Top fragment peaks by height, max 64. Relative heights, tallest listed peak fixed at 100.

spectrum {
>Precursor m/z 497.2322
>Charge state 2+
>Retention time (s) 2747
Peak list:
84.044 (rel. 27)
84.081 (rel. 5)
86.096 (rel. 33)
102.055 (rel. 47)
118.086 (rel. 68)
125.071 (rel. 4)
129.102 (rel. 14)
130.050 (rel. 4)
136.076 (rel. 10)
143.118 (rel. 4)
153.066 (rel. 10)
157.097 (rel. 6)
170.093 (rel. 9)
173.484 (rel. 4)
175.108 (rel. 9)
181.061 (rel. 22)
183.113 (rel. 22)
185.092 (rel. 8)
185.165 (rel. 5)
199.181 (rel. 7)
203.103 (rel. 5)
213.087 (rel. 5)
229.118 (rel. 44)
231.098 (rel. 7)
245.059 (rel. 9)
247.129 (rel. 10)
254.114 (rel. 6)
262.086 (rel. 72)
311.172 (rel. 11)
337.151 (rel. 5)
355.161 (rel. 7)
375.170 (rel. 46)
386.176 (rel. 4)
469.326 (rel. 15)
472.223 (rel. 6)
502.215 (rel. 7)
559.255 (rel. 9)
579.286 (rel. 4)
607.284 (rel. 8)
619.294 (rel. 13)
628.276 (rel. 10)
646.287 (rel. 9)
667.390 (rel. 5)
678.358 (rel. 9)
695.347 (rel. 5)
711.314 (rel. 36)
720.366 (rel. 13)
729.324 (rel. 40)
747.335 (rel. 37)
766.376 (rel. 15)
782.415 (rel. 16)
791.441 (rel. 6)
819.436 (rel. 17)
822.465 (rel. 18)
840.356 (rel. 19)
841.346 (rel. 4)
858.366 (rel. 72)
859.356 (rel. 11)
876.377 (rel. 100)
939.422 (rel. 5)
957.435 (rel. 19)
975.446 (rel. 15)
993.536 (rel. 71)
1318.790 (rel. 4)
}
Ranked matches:
* NM[+15.9949]LPSSTEV, 99%
Modified residues: oxidation on M2 | Formula: C40H68N10O17S | Calculated mass: 992.4485 Da | Cleavages seen: 7 of 8 | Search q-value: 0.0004 | From protein: Centromere protein C (CENPC, Q03188) | Protein's organism: Homo sapiens | Neutral mass: 992.450 Da
Labelled peaks:
876.377	b8+
262.086	b2+
858.366	b8-H2O+
118.086	y1+
102.055	Imm-E
375.170	b3+
229.118	y2-H2O+
729.324	b7-H2O+
747.335	b7+
86.096	Imm-L/I
84.044	Imm-E-H2O
619.294	y6+
311.172	b3-CH4SO+
859.356	b8-NH3+
628.276	b6-H2O+
247.129	y2+
559.255	b5+
245.059	b2-NH3+
646.287	b6+
185.092	int. PS
231.098	int. TE
502.215	int. PSSTE
157.097	int. PS-CO
472.223	b4+
203.103	int. TE-CO
213.087	int. TE-H2O

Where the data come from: The sample originates from Homo sapiens. Conditions of this sample: run type: fraction series; strain: SK-N-MC expressing HLA-A*02:01; material: cells; health: Ewing sarcoma; treatment: untreated; extract: HLA class I peptides (bb7.2 immunoprecipitation); fraction: 6. The experiment did not involve protease digestion of the sample. Acquisition instrument: Orbitrap Fusion.